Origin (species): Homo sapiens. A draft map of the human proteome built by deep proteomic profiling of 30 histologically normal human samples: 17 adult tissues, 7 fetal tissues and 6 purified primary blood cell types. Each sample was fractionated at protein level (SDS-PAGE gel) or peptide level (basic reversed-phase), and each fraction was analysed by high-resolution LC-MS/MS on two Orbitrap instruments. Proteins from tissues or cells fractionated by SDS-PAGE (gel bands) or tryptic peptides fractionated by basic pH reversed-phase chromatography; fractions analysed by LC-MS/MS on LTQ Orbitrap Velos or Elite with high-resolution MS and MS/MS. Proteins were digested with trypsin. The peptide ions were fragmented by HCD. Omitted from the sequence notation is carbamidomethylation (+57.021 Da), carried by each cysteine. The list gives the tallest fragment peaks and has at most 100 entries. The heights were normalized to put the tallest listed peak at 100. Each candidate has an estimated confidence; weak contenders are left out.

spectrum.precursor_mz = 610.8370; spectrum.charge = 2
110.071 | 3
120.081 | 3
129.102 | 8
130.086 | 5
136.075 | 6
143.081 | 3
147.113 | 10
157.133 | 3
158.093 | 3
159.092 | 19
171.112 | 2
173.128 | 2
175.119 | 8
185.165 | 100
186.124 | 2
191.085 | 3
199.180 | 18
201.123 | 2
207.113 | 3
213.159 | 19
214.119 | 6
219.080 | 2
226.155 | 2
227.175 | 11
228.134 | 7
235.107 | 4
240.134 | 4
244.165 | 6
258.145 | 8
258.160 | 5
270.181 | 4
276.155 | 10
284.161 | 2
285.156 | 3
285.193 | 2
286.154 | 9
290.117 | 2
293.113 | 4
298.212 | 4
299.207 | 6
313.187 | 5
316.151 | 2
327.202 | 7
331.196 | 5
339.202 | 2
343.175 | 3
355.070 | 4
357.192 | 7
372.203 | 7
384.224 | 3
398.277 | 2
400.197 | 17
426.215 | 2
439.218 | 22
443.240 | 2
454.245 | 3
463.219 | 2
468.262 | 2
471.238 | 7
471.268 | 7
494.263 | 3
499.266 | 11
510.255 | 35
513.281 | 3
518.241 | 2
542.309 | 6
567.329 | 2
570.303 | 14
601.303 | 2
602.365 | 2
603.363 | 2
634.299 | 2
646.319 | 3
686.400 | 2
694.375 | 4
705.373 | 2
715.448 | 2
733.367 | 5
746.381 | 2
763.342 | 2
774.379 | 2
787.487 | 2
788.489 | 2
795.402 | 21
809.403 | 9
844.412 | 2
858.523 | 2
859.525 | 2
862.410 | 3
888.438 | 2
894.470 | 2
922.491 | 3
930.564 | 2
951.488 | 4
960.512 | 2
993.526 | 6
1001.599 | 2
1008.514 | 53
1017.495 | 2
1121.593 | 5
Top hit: VIGGVWVAYEK
Conf.: 99%
Lower-ranked matches: nothing close
Mods: none; Molecular formula: C59H89N13O15; Matched intensity: 63%; Backbone bonds with an ion: 9 of 10; Source protein: Very large A-kinase anchor protein (CRYBG3, Q68DQ2); Residues: 2521-2531; Taxon: Homo sapiens; Observed mass: 1219.659 Da; Stretches of unproven order: W6-V7
Fragment ions:
* 185.165 = a2
* 1008.514 = y9
* 510.255 = y4
* 439.218 = y3
* 795.402 = y6
* 213.159 = b2
* 159.092 = immonium W
* 400.197 = int(GGVW)
* 276.155 = y2
* 147.113 = y1
* 286.154 = int(VW)
* 129.102 = y1-H2O
* 258.145 = y2-H2O
* 327.202 = b4
* 357.192 = int(WVA)
* 228.134 = int(IGG)
* 299.207 = a4
* 136.075 = immonium Y
* 214.119 = int(GGV)
* 130.086 = y1-NH3
* 258.160 = int(VW-CO)
* 1121.593 = y10
* 235.107 = int(AY)
* 951.488 = y8
* 293.113 = int(YE)
* 270.181 = b3
* 343.175 = int(GVW)
* 207.113 = int(AY-CO)
* 171.112 = int(IG)
* 894.470 = y7
* 463.219 = int(VAYE)